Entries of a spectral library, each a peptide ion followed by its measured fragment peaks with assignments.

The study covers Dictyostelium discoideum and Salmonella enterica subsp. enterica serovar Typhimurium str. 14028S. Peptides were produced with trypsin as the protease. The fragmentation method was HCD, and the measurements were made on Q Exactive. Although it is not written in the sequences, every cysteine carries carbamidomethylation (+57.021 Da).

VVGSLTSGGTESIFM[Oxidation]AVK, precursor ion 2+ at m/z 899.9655
120.080 [13.1%] = imm. F; 129.101 [15.7%] = y1-H2O; 130.086 [13.1%] = y1-NH3; 136.075 [6.0%]; 147.112 [26.8%] = y1; 171.148 [100.0%] = a2
173.128 [11.7%] = int SL-CO; 199.143 [78.7%] = b2; 201.123 [10.5%] = int SL; 215.138 [9.2%] = int LT; 226.117 [16.0%] = int VGS-H2O; 240.133 [36.5%] = int GSL-H2O
244.128 [14.1%] = int VGS; 246.179 [11.1%] = y2; 256.164 [33.4%] = b3; 258.143 [11.3%] = int GSL; 267.204 [5.3%]; 298.174 [19.3%]
311.206 [15.4%]; 317.217 [22.0%] = y3; 325.185 [52.4%] = b4-H2O; 329.216 [20.1%]; 339.201 [38.9%]; 341.180 [20.0%]
343.196 [41.2%] = b4; 357.212 [28.9%] = int VGSL; 359.191 [21.2%] = int GSLT; 400.251 [11.3%] = y4-CH4SO; 408.222 [9.9%]; 410.272 [13.3%]
422.236 [10.9%]; 428.284 [22.9%]; 438.272 [16.9%] = b5-H2O; 440.249 [19.9%]; 464.251 [28.3%] = y4; 521.303 [11.7%]
539.314 [10.4%] = b6-H2O; 547.323 [20.3%] = y5-CH4SO; 611.319 [41.8%] = y5; 724.395 [11.6%] = y6; 747.428 [11.4%]; 778.363 [11.3%]
791.881 [9.9%] = y16-H2O++; 811.436 [27.3%] = y7; 940.470 [20.0%] = y8; 977.507 [13.5%]; 1034.536 [15.6%]; 1041.511 [14.8%]
1091.572 [28.7%] = y11-CH4SO; 1098.539 [32.4%] = y10; 1099.526 [11.6%]; 1155.566 [59.0%] = y11; 1178.600 [51.4%] = y12-CH4SO; 1224.576 [10.2%] = y12-H2O
1242.593 [91.1%] = y12; 1279.643 [47.7%] = y13-CH4SO; 1280.629 [15.9%]; 1325.602 [9.3%]; 1343.644 [87.9%] = y13; 1392.704 [10.0%]
1456.697 [13.1%]; 1536.743 [14.3%]; 1600.772 [18.1%] = y16; 1601.747 [12.5%]
Assignment confidence: 0.99

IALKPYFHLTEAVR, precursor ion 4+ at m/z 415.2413
102.055 [2.4%] = imm. E; 102.091 [2.4%]; 110.071 [22.0%] = imm. H; 119.049 [4.3%]; 120.080 [16.7%] = imm. F; 123.116 [6.2%]
129.054 [1.8%]; 129.102 [100.0%]; 130.086 [6.1%]; 133.085 [3.9%]; 134.993 [1.8%]; 136.075 [4.6%] = imm. Y
143.094 [3.8%]; 143.117 [4.5%] = int AV-CO; 147.112 [27.3%]; 157.097 [4.7%]; 157.132 [17.2%] = a2; 158.092 [1.8%] = y1-NH3
171.112 [2.1%] = int AV; 175.118 [13.4%] = y1; 185.127 [7.2%] = b2; 187.144 [1.9%]; 192.014 [1.8%]; 197.128 [2.0%]
199.180 [3.5%]; 201.123 [4.8%]; 202.106 [5.0%]; 204.134 [1.8%]; 210.024 [5.8%]; 214.143 [4.1%]
233.127 [13.1%] = int PY-CO; 233.164 [5.7%]; 242.184 [8.9%] = int LK; 260.196 [28.4%]; 261.123 [14.8%] = int PY; 261.151 [1.8%]
270.180 [6.3%]; 274.185 [1.9%] = y2; 284.187 [1.8%]; 285.133 [4.5%] = int FH; 288.202 [2.1%]; 344.974 [16.6%]
345.224 [7.4%] = y3; 408.191 [5.4%] = int PYF; 413.231 [11.3%] = y7++; 429.236 [4.2%]; 448.196 [1.8%] = int YFH; 474.267 [7.8%] = y4
486.765 [7.8%] = y8++; 515.956 [3.6%]; 545.246 [2.0%] = int PYFH; 568.294 [4.6%] = y9++; 569.292 [7.4%]; 575.311 [24.6%] = y5
607.814 [6.5%] = y10-H2O++; 616.822 [38.5%] = y10++; 671.861 [3.7%] = y11-H2O++; 680.867 [5.6%] = y11++; 688.394 [23.6%] = y6; 720.397 [2.0%]
732.388 [7.8%]; 825.454 [15.0%] = y7; 972.520 [11.9%] = y8; 1135.578 [1.9%] = y9
Assignment confidence: 0.99

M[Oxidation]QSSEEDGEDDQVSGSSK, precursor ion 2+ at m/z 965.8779
101.071 [8.7%] = imm. Q; 109.814 [6.0%]; 123.850 [5.8%]; 129.102 [6.4%] = y1-H2O; 137.480 [5.7%]; 143.973 [6.8%]
147.112 [11.0%] = y1; 165.069 [84.5%]; 195.076 [6.7%]; 212.102 [32.1%] = b2-CH4SO; 234.144 [24.4%] = y2; 256.979 [4.7%]
259.073 [26.2%] = b2-NH3; 276.100 [92.7%] = b2; 299.063 [8.7%]; 299.134 [9.5%] = b3-CH4SO; 321.170 [6.5%]; 326.958 [5.2%]
359.027 [10.9%]; 363.133 [51.2%] = b3; 378.196 [45.5%] = y4; 391.787 [6.6%]; 432.150 [7.6%] = b4-H2O; 452.138 [8.1%]
465.229 [100.0%] = y5; 561.196 [9.8%] = b5-H2O; 564.295 [33.1%] = y6; 692.354 [23.6%] = y7; 834.320 [9.6%]; 836.323 [7.9%]
869.319 [6.4%]; 922.396 [29.8%]; 957.364 [9.7%] = parent-NH3++; 1051.447 [10.2%] = y10; 1108.468 [49.8%] = y11; 1223.487 [48.4%] = y12
1352.514 [29.1%]; 1481.546 [13.4%]; 1568.575 [37.7%]; 1655.642 [42.3%] = y16; 1656.618 [24.6%]; 1726.540 [7.6%]
1956.578 [6.2%]; 1965.891 [6.8%]
Assignment confidence: 0.99

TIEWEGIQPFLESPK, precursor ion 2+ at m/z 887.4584
120.081 [37.1%] = imm. F; 127.086 [6.4%]; 129.102 [8.4%] = y1-H2O; 130.065 [16.7%]; 130.086 [6.4%] = y1-NH3; 136.076 [17.4%]
147.112 [19.0%] = y1; 157.060 [6.0%]; 159.091 [25.5%] = imm. W; 169.096 [6.5%]; 175.118 [9.1%]; 183.149 [6.5%]
185.165 [18.3%]; 186.123 [5.8%]; 187.070 [5.4%] = int EG; 187.107 [9.7%]; 187.143 [100.0%] = a2; 215.138 [59.7%] = b2
216.100 [5.8%]; 227.174 [5.5%]; 238.118 [8.8%]; 244.164 [19.5%] = y2; 255.168 [8.8%]; 288.135 [7.5%] = int EW-CO
298.118 [28.5%] = int EW-H2O; 299.170 [6.3%] = int GIQ; 316.127 [20.8%] = int EW; 330.163 [6.0%] = int LES; 331.196 [30.0%] = y3; 344.181 [31.0%] = b3
357.122 [25.5%]; 373.146 [6.8%]; 427.168 [5.1%]; 456.190 [20.3%]; 460.239 [5.8%] = y4; 503.253 [6.2%]
530.260 [8.2%] = b4; 573.323 [7.3%] = y5; 638.295 [5.5%]; 653.321 [8.8%]; 710.347 [5.4%]; 817.443 [80.3%] = y7
852.924 [9.6%]; 871.413 [24.1%]; 881.462 [5.8%]; 901.493 [9.6%]; 919.446 [7.2%]; 927.485 [6.2%] = y8-H2O
928.471 [29.8%] = y8-NH3; 929.486 [13.8%]; 932.470 [7.2%]; 945.488 [10.5%]; 972.521 [17.8%]; 1058.565 [7.7%]
1059.561 [7.8%]; 1115.608 [69.3%] = y10; 1116.595 [19.7%]; 1220.641 [10.1%]; 1244.648 [36.7%] = y11; 1245.621 [6.9%]
1362.682 [6.6%]; 1430.721 [8.5%] = y12; 1431.713 [9.1%] = y12 M+1; 1560.741 [6.8%]
Assignment confidence: 0.99

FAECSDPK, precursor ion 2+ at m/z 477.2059
101.071 [3.4%]; 101.645 [2.5%]; 102.055 [3.4%] = imm. E; 110.071 [5.9%]; 115.086 [10.3%]; 119.690 [2.5%]
120.081 [89.0%] = imm. F; 127.086 [2.8%]; 129.102 [32.2%] = y1-H2O; 130.086 [13.0%] = y1-NH3; 132.192 [2.8%]; 136.075 [17.3%]
141.102 [2.3%]; 143.081 [3.3%]; 147.113 [22.9%] = y1; 160.042 [3.7%]; 160.354 [2.6%]; 167.093 [5.2%]
173.127 [2.6%]; 175.119 [6.5%]; 178.053 [3.5%]; 191.118 [34.3%] = a2; 201.086 [2.7%] = int AE; 201.123 [3.2%]
204.101 [2.7%]; 212.102 [2.8%]; 219.112 [21.6%] = b2; 226.154 [14.6%] = y2-H2O; 244.165 [100.0%] = y2; 244.190 [4.3%]
249.158 [2.9%]; 272.070 [6.0%]; 348.156 [4.0%] = b3; 363.097 [3.2%] = int CSD; 473.338 [2.8%]; 606.252 [6.4%] = y5
634.022 [2.5%]; 666.068 [3.1%]; 678.291 [4.2%]; 735.288 [18.9%] = y6; 806.327 [13.6%] = y7; 812.370 [10.6%]
Assignment confidence: 0.99

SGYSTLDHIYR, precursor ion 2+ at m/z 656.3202
101.071 [3.6%]; 105.066 [12.4%]; 110.071 [5.2%] = imm. H; 120.080 [7.9%]; 129.102 [11.6%]; 136.075 [100.0%] = imm. Y
143.117 [6.9%]; 145.060 [4.7%] = b2; 147.112 [6.9%]; 159.112 [6.1%]; 171.076 [3.8%]; 175.118 [16.0%] = y1
178.052 [3.8%]; 181.060 [6.4%]; 193.097 [2.1%]; 199.070 [3.4%]; 201.123 [3.7%]; 203.102 [6.6%]
215.138 [5.1%] = int TL; 216.097 [26.7%]; 227.102 [4.3%]; 228.134 [2.1%]; 231.097 [4.7%]; 251.102 [4.8%] = int YS
290.112 [3.8%] = b3-H2O; 293.112 [3.4%]; 308.123 [9.6%] = b3; 326.169 [5.0%]; 334.141 [2.1%]; 338.180 [12.1%] = y2
377.145 [3.7%] = b4-H2O; 379.160 [2.0%]; 390.207 [3.8%]; 397.205 [5.0%]; 408.720 [4.9%] = y6++; 451.264 [9.7%] = y3
459.239 [4.9%] = y7++; 484.746 [4.0%]; 493.753 [6.0%] = y8-H2O++; 496.271 [4.0%]; 502.760 [12.3%] = y8++; 519.251 [8.3%]
584.294 [6.3%] = y9++; 588.323 [27.6%] = y4; 618.320 [8.0%]; 647.811 [4.6%] = parent-NH3++; 703.349 [23.9%] = y5; 731.401 [5.3%]
732.403 [7.4%]; 752.380 [6.0%]; 802.441 [6.3%]; 803.443 [13.5%]; 816.431 [17.7%] = y6; 861.374 [2.1%] = b8
917.482 [18.4%] = y7; 918.474 [5.6%]; 931.476 [4.5%]; 932.487 [8.6%]; 933.461 [3.7%]; 968.485 [4.2%]
986.487 [4.8%]; 1004.512 [34.3%] = y8; 1094.522 [3.8%]; 1095.545 [24.6%]
Assignment confidence: 0.99